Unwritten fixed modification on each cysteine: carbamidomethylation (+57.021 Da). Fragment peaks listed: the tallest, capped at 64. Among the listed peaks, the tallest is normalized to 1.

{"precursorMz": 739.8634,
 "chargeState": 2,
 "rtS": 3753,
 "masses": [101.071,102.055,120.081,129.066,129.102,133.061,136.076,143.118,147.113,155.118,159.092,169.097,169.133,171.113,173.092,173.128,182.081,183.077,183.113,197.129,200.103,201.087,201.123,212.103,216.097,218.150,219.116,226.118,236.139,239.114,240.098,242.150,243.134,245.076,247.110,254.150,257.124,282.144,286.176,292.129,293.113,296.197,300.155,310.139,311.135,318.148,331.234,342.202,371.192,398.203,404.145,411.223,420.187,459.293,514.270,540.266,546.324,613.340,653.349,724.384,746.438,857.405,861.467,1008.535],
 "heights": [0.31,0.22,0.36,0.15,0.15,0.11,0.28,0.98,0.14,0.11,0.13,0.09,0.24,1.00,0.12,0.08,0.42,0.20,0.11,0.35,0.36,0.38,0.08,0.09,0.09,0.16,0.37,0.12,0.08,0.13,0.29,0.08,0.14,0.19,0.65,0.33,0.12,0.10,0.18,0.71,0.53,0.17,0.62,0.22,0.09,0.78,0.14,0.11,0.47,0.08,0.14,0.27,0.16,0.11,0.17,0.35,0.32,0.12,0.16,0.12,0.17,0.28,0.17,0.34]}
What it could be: {"M(+15.99)VAPVVDEIAQQY": "99%"}
Chemical formula: C65H103N15O22S | Theoretical neutral mass: 1477.7123 Da | Matched intensity: 41% | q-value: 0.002 | Precursor neutral mass: 1477.712 Da | Specificity: one end was not made by the enzyme
Peak labels:
ion	m/z
y1 +Y	182.08
y2 +Q	310.14
b2 +M(+15.99)V	247.11
b3 +A	318.15
b5 +PV	514.27
b6 +V	613.34
b8 +DE	857.41
y2-H2O	292.13
y2-NH3	293.11
y3-H2O	420.19
b2-CH4SO	183.11
b3-CH4SO	254.15
a2	219.12
internal PVV	296.20
internal PVVD	411.22
internal PVVDE	540.27
internal PVVDEI	653.35
imm(Q)	101.07
imm(E)	102.06
imm(Y)	136.08

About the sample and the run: The sample analysed here came from Synechococcus elongatus PCC 7942 = FACHB-805. Experimental condition: strain: PCC 7942; material: isolated thylakoid membranes; genotype: wild type; medium: BG11; treatment: growth light (40 µmol photons m-2 s-1); time: 14 days. Proteins were proteolysed with trypsin. The data come from Q Exactive.